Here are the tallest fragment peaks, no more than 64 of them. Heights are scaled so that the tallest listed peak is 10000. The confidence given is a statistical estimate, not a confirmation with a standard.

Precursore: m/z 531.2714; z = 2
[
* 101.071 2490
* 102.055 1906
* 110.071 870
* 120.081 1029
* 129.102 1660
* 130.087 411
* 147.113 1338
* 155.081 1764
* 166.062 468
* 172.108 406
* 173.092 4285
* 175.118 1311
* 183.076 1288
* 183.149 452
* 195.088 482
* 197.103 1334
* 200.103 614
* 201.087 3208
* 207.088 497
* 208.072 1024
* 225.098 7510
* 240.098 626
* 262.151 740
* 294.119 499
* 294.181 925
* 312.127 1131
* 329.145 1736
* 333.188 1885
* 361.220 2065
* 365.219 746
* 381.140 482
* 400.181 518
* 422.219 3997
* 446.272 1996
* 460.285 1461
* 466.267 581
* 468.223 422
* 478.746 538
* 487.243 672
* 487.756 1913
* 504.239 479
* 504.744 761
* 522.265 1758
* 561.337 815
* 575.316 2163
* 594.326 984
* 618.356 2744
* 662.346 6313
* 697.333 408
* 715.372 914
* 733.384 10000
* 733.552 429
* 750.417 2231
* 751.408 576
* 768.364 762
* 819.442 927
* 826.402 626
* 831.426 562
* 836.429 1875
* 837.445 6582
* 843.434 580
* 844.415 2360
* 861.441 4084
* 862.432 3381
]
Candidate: SHSGVGATAFK - 99%
Calculated mass: 1060.5302 Da | Precursor mass error: -1.8 ppm | Explained intensity: 41% | Bond coverage: 8 of 10 | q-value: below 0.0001 | Organism: Akkermansia muciniphila | Residues whose order the peaks leave open: G4-V5, G6-A7
Assigned peaks:
  110.071 immonium H
  120.081 immonium F
  129.102 y_1-18
  130.087 y_1-17
  147.113 y_1
  197.103 a_2
  207.088 b_2-18
  225.098 b_2
  294.119 b_3-18
  294.181 y_2
  312.127 b_3
  365.219 y_3
  466.267 y_4
  468.223 b_5
  478.746 y_10-18^2+
  487.756 y_10^2+
  522.265 p-18^2+
  594.326 y_6
  697.333 b_8
  733.384 y_8-17
  750.417 y_8
  768.364 b_9
  819.442 y_9-18
  837.445 y_9
Looks chimeric with: AEQASELASR (2+, m/z 531.27): y_1 175.118, b_2 201.087, y_2 262.151, b_3 329.145, y_3 333.188, b_4 400.181, y_4 446.272, y_5 575.316, y_6 662.346, y_8 861.441

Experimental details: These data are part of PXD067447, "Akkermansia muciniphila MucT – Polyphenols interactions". The material is from Akkermansia muciniphila ATCC BAA-835. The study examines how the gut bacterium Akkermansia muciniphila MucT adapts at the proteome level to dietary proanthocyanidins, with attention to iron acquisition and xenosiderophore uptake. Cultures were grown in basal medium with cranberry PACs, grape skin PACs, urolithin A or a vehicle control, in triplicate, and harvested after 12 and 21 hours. Recorded for this sample: strain: MucT (ATCC BAA-835); material: cells; medium: basal medium; treatment: vehicle control; time: 21 h. Digested with trypsin. The spectra come from Orbitrap Exploris 480, and fragmentation was by HCD.